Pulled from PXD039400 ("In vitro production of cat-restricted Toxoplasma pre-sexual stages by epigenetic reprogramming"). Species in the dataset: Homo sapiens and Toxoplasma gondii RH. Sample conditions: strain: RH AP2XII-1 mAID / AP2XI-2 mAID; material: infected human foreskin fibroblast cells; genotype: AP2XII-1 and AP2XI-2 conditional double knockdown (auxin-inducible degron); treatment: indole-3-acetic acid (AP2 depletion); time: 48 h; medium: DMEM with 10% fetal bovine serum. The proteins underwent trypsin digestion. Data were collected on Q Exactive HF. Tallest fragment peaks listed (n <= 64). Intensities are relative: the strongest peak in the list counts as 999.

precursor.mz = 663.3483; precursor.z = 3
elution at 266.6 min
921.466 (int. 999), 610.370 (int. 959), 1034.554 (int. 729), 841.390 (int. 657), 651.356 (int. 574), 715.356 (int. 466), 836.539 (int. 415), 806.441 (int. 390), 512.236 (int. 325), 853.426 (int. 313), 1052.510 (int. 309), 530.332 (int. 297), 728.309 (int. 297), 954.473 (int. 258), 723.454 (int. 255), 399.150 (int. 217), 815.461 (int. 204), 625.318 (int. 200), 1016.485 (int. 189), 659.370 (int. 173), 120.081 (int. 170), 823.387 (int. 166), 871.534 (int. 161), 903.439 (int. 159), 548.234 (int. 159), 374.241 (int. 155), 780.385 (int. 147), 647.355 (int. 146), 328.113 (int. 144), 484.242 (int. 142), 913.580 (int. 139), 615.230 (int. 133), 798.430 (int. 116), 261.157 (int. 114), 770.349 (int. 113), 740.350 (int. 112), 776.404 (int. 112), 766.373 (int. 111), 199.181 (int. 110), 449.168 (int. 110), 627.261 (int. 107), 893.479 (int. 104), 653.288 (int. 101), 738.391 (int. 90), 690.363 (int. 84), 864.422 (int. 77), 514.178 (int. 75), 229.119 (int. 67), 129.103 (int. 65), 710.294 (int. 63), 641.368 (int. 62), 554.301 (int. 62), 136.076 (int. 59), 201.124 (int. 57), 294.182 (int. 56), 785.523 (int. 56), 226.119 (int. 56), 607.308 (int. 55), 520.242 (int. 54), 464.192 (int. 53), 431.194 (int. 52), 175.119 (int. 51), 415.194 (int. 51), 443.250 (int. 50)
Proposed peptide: IITDPDDAIIDFEGVINK (confidence 99%)
Theoretical neutral mass: 1987.0150 Da
Precursor mass error: +4.1 ppm
Explained intensity: 44%
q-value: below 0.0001
From protein: Signal peptidase complex subunit 3 (BN1205_007730, B9Q2U1)
Species: Toxoplasma gondii
Marked peaks: 120.081 imm F; 129.103 y1-H2O; 199.181 a2; 261.157 y2; 328.113 int. DPD; 374.241 y3; 399.150 int. PDDA; 443.250 b4; 449.168 int. DFEG; 512.236 int. PDDAI; 530.332 y5; 625.318 int. PDDAII; 641.368 y6-H2O; 659.370 y6; 770.349 b7; 806.441 y7; 823.387 b8-H2O; 841.390 b8; 921.466 y8; 954.473 b9; 1034.554 y9
Further peaks fit a co-eluting peptide: YHYLLYYLFPAM(+15.99)QPR, 3+, precursor 664.34. Ions: 175.119 y1; 464.192 b3; 690.363 b5; 715.356 y6; 853.426 b6; 1016.485 b7